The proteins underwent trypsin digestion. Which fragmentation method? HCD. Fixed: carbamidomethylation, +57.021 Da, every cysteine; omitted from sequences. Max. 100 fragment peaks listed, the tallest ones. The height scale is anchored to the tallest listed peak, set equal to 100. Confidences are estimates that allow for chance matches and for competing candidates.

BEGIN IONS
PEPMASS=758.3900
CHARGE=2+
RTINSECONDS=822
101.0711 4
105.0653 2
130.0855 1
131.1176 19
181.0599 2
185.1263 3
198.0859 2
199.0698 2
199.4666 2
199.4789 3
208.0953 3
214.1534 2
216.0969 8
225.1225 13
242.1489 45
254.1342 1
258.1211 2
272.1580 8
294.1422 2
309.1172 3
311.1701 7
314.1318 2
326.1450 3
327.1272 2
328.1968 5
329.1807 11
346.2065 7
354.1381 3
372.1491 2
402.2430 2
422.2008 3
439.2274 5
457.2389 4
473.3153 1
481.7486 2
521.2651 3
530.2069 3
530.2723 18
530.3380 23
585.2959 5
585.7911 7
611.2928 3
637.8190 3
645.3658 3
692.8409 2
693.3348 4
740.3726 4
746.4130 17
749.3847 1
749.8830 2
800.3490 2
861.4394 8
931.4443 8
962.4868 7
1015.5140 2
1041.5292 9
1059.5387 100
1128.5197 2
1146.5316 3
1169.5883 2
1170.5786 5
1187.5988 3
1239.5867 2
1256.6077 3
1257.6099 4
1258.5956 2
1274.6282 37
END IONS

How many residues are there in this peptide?
The peptide is 14 residues long.

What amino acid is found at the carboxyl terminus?
Lysine [K].

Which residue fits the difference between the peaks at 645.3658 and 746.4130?
The residue mass of threonine (T) is 101.0477, which matches the gap of 101.0472.

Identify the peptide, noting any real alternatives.
LQSQPTDTDGGRLK
Probability correct: 0.99
Competing matches: none close

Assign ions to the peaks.
473.3153 (y4) | 530.3380 (y5) | 645.3658 (y6) | 746.4130 (y7) | 861.4394 (y8) | 962.4868 (y9) | 481.7486 (y9^2+) | 1059.5387 (y10) | 530.2723 (y10^2+) | 1187.5988 (y11) | 1274.6282 (y12) | 637.8190 (y12^2+) | 242.1489 (b2) | 329.1807 (b3) | 457.2389 (b4) | 130.0855 (y1-17) | 1041.5292 (y10-18) | 521.2651 (y10-18^2+) | 1169.5883 (y11-18) | 1170.5786 (y11-17) | 585.2959 (y11-18^2+) | 585.7911 (y11-17^2+) | 1257.6099 (y12-17) | 692.8409 (y13-18^2+) | 693.3348 (y13-17^2+) | 225.1225 (b2-17) | 311.1701 (b3-18) | 439.2274 (b4-18) | 214.1534 (a2) | 749.3847 (parent-18^2+) | 749.8830 (parent-17^2+) | 198.0859 (internal QS-18) | 216.0969 (internal QS) | 314.1318 (internal PTD) | 530.2069 (internal PTDTD) | 101.0711 (imm Q)